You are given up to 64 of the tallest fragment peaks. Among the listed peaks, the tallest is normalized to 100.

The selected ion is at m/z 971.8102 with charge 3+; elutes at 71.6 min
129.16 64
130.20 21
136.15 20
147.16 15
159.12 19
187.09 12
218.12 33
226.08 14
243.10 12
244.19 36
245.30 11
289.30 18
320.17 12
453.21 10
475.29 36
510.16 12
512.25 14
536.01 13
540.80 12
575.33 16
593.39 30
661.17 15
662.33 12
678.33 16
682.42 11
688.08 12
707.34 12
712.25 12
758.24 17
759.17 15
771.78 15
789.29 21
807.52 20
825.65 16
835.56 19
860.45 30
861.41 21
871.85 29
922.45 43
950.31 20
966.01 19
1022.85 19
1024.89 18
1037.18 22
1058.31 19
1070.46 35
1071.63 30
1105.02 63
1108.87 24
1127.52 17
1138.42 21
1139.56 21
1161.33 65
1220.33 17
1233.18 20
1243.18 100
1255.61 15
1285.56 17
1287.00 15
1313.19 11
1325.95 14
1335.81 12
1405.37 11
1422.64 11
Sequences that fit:
1) DADKYLYVDRNYVNNPLAQADWAAK, probability 99%
PTMs: none | Mass error: -0.2 ppm | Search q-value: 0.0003 | Precursor neutral mass: 2912.409 Da
Ion assignments: 129.16 y1-H2O; 136.15 immonium Y; 147.16 y1; 159.12 immonium W; 187.09 b2; 218.12 y2; 289.30 y3; 475.29 y4; 536.01 y10^2+; 575.33 b5-H2O; 593.39 b5; 661.17 y6; 678.33 a6; 789.29 y7; 860.45 y8; 922.45 b15^2+; 966.01 p-H2O^3+; 1070.46 y10; 1105.02 y19^2+; 1127.52 b19^2+; 1161.33 y20^2+; 1220.33 b21^2+; 1313.19 b22^2+

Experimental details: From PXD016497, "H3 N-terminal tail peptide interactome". organism=Xenopus laevis. Sample conditions: material: egg extract; extract: biotinylated H3.3 N-terminal tail peptide pull-down, streptavidin beads. Protease for the digest: trypsin. Setup: Orbitrap Fusion, HCD. Fragment masses are of low resolution, good to about 0.5 m/z.